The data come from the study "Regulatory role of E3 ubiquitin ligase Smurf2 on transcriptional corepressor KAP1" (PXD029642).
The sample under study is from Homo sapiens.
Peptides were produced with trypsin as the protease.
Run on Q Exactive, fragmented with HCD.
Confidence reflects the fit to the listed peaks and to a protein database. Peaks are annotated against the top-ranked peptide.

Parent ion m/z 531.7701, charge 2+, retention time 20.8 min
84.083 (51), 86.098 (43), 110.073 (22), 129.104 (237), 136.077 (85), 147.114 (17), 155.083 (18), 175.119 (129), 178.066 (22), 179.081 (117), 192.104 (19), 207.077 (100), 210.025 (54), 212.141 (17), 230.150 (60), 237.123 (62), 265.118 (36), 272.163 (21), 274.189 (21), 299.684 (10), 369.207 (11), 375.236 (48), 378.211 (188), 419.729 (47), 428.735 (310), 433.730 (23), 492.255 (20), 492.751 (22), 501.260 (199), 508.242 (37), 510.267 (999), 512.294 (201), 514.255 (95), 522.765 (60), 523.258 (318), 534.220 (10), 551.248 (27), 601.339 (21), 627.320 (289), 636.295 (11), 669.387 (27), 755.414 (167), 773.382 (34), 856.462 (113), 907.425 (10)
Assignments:
  175.12 y1
  274.19 y2
  375.24 y3
  512.29 y4
  627.32 y5
  755.41 y6
  378.21 y6²⁺
  856.46 y7
  428.74 y7²⁺
  207.08 b1
  551.25 b4
  369.21 y6-H2O²⁺
  419.73 y7-H2O²⁺
  534.22 b4-NH3
  179.08 a1
  522.77 precursor-H2O²⁺
  523.26 precursor-NH3²⁺
  212.14 int(TK-H2O)
  230.15 int(TK)
  110.07 immonium H
  136.08 immonium Y
Leading candidate: (+43.01)-YTKDHTVR [very likely, 85%]
Elemental formula: C45H71N15O15 | Calculated mass: 1061.5254 Da | Mass error: +0.2 ppm | Bond coverage: 7 of 7 | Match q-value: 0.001 | Protein: Transcription intermediary factor 1-beta (TRIM28, Q13263) | Species: Homo sapiens | Order not fixed by the main ion series: none